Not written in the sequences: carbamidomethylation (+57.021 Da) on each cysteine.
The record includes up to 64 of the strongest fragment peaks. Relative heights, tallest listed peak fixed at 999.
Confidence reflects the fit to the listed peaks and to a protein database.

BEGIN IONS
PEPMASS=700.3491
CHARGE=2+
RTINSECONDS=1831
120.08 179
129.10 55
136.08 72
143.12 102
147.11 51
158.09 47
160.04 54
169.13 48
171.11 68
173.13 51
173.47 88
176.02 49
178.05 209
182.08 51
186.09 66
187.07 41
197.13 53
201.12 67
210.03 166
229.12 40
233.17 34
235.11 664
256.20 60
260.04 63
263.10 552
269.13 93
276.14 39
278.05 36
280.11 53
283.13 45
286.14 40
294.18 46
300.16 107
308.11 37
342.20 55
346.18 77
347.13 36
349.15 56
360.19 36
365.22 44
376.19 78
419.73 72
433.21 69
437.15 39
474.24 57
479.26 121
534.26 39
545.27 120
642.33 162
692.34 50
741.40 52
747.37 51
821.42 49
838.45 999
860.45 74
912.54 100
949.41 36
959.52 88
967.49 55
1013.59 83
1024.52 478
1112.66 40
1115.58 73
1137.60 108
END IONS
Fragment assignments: 147.11 y1, 294.18 y2, 365.22 y3, 479.26 y4, 642.33 y5, 741.40 y6, 838.45 y7, 419.73 y7^2, 967.49 y8, 1024.52 y9, 1137.60 y10, 263.10 b2, 376.19 b3, 433.21 b4, 129.10 y1-H2O, 821.42 y7-NH3, 235.11 a2, 143.12 LG-CO internal, 158.09 NA-CO internal, 169.13 PV-CO internal, 171.11 LG internal, 186.09 NA internal, 187.07 GE internal, 197.13 PV internal, 300.16 LGE internal, 349.15 YNA internal, 360.19 PVY internal, 474.24 PVYN internal, 545.27 PVYNA internal, 692.34 PVYNAF internal, 120.08 imm F, 136.08 imm Y
ID: DFLGEPVYNAFK - almost certain
Intensity explained: 70%
Bond coverage: 10 of 11
Protein: Putative hydroxylamine oxidoreductase hao (hao_2, A0A2C9CG41)
Organism: Kuenenia stuttgartiensis
Neutral mass: 1398.684 Da
Specificity: one end was not made by the enzyme
Order not fixed by the main ion series: D1-F2

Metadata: The sample is from Candidatus Kuenenia stuttgartensis. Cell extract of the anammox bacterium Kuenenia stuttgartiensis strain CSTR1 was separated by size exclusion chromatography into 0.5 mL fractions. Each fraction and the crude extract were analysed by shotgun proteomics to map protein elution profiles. French press lysis, SEC (Superdex 200, 100 mM ammonium bicarbonate), GAPDH internal standard, DTT/IAA, trypsin digestion, C18 desalting, nano-LC-MS/MS on Orbitrap Fusion, 60 min gradient. Recorded for this sample: run type: fraction series; strain: CSTR1; material: cell extract; extract: size exclusion fraction F3 (0.5 mL); fraction: F3. Proteolysis was carried out with trypsin. The spectra come from Orbitrap Fusion, and fragmentation was by HCD.